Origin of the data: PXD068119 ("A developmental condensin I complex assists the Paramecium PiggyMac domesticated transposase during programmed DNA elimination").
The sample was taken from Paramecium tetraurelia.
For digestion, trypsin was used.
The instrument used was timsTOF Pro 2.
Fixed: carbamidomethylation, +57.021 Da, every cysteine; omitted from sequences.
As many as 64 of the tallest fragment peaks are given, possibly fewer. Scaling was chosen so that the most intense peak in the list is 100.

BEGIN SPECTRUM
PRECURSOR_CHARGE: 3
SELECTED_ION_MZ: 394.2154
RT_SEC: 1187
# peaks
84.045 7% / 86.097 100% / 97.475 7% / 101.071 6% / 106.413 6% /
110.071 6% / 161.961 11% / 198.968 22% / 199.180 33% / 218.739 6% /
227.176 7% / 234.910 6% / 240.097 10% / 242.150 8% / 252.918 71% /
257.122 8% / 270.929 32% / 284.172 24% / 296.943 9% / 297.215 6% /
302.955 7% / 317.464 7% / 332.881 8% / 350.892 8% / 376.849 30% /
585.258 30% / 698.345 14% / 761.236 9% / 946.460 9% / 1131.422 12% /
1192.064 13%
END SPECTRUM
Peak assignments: y2 = 284.17, y5 = 585.26, y6 = 698.35, b2 = 227.18, a2 = 199.18, internal-IQ = 242.15, internal-QQ = 257.12, immonium Q-NH3 = 84.05, immonium L/I = 86.10, immonium Q = 101.07, immonium H = 110.07
Likeliest peptide: IIQQIADDHK (45%) or LIQQIADDHK (45%)
These differ only by I and L, which have the same mass.
Observed mass: 1179.624 Da